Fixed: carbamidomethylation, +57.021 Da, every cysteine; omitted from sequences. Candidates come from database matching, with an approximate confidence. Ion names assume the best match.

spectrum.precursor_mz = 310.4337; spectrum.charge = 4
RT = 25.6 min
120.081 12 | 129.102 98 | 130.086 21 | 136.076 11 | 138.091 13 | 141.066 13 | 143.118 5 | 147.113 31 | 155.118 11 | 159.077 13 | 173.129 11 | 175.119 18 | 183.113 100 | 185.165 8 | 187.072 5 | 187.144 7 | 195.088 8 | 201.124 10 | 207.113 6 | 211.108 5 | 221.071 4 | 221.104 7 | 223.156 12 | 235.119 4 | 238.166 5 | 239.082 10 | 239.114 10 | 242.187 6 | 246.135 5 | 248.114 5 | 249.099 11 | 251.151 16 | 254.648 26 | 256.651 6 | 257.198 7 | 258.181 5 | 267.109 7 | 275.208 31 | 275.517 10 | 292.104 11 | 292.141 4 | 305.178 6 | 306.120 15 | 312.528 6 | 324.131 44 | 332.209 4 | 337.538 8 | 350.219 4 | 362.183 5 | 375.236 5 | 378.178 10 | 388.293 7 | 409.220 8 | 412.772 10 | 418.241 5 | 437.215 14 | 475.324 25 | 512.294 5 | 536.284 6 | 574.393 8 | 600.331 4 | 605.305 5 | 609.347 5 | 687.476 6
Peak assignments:
147.11,y1
275.21,y2
388.29,y3
475.32,y4
238.17,y4++
574.39,y5
687.48,y6
412.77,y7++
275.52,y7+++
337.54,y9+++
129.10,y1-H2O
130.09,y1-NH3
257.20,y2-H2O
258.18,y2-NH3
211.11,b2-H2O
201.12,a2
306.12,int GEH-H2O
324.13,int GEH
350.22,int HLV
437.22,int GEHL
Peptide: EVGEHLVSIKK [0.99]
Elemental formula: C55H95N15O17 | Monoisotopic mass: 1237.7030 Da | Mass error: +2.1 ppm | Explained intensity: 44% | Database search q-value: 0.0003

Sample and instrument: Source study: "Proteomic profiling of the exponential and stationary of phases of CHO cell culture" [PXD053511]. Organism: Cricetulus griseus. Experimental condition: strain: CHO-K1GS (non-antibody producing); material: cell pellet; medium: CD FortiCHO with 4 mM L-glutamine; treatment: cycloheximide before harvest; dose: 100 µg/ml for 5 min; time: 96 h (exponential phase). Proteins were cut into peptides with trypsin. Measured on Orbitrap Eclipse (HCD).